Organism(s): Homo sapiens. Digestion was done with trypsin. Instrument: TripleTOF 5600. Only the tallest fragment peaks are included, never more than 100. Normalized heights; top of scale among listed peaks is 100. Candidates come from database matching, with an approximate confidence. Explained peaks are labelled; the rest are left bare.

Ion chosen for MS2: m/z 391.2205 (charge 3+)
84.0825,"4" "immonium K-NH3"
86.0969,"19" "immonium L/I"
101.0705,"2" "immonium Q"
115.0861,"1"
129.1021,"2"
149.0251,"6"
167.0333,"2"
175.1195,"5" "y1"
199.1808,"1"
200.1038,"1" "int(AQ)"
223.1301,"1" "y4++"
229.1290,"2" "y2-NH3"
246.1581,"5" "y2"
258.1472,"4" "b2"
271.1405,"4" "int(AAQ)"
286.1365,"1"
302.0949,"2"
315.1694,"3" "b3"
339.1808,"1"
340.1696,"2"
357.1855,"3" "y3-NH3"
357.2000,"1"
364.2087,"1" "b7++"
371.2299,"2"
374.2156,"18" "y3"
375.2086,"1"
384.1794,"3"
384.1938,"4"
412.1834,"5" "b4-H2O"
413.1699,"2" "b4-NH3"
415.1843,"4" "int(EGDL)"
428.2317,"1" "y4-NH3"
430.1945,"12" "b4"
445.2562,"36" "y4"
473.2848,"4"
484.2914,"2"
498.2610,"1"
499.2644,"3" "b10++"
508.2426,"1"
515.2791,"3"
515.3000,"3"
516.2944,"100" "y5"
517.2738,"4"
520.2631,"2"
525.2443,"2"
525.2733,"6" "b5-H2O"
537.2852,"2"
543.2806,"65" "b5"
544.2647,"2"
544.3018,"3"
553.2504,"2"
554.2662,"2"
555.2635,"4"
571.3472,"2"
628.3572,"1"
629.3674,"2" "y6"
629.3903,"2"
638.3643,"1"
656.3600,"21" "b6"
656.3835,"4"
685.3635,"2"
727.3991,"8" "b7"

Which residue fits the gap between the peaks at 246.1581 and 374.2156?
The separation is 128.0575, consistent with glutamine (Q) at residue mass 128.0586.

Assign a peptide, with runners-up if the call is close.
KEGDLIAAQAR
Match confidence: 99%
Next best: none

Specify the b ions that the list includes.
b2, b3, b4, b5, b6, b7 and b10.